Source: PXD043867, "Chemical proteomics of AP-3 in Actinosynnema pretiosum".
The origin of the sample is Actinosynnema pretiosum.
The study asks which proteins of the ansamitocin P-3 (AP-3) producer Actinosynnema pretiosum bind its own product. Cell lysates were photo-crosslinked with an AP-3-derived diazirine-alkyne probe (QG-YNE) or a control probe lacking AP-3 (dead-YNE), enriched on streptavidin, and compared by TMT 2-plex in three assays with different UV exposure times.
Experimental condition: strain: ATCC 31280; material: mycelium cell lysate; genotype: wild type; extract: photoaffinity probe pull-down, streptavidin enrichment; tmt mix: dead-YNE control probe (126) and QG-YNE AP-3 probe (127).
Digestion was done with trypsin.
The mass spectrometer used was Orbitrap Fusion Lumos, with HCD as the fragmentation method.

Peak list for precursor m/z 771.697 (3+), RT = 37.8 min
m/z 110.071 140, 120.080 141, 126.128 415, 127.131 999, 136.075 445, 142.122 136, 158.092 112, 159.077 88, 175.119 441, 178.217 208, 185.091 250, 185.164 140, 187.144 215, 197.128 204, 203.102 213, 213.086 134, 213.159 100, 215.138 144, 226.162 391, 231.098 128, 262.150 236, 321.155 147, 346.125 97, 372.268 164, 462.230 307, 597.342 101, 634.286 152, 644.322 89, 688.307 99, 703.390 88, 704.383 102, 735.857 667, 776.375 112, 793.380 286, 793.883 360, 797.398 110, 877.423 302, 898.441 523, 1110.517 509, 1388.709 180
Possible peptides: {"ITTEDPAN[Deamidated]GFRPDTGMISAYR": "very likely, 90%"}
Calculated mass: 2312.0743 Da
Explained intensity: 57%
Protein's organism: Actinosynnema pretiosum
Measured neutral mass: 2312.069 Da
Fragment ions:
m/z 110.071 140 <?>, 120.080 141 <immonium F>, 126.128 415 <?>, 127.131 999 <?>, 136.075 445 <immonium Y>, 142.122 136 <?>, 158.092 112 <y1-NH3+>, 159.077 88 <internal TG>, 175.119 441 <y1+>, 178.217 208 <?>, 185.091 250 <internal DP-CO>, 185.164 140 <?>, 187.144 215 <a2+>, 197.128 204 <b2-H2O+>, 203.102 213 <internal TT>, 213.086 134 <internal DP>, 213.159 100 <?>, 215.138 144 <b2+>, 226.162 391 <?>, 231.098 128 <internal TE>, 262.150 236 <?>, 321.155 147 <y2-NH3+>, 346.125 97 <internal TED>, 372.268 164 <?>, 462.230 307 <?>, 597.342 101 <?>, 634.286 152 <?>, 644.322 89 <?>, 688.307 99 <?>, 703.390 88 <?>, 704.383 102 <?>, 735.857 667 <y13++>, 776.375 112 <?>, 793.380 286 <y14++>, 793.883 360 <y14++ M+1>, 797.398 110 <y7+>, 877.423 302 <y16++>, 898.441 523 <y8+>, 1110.517 509 <y10+>, 1388.709 180 <?>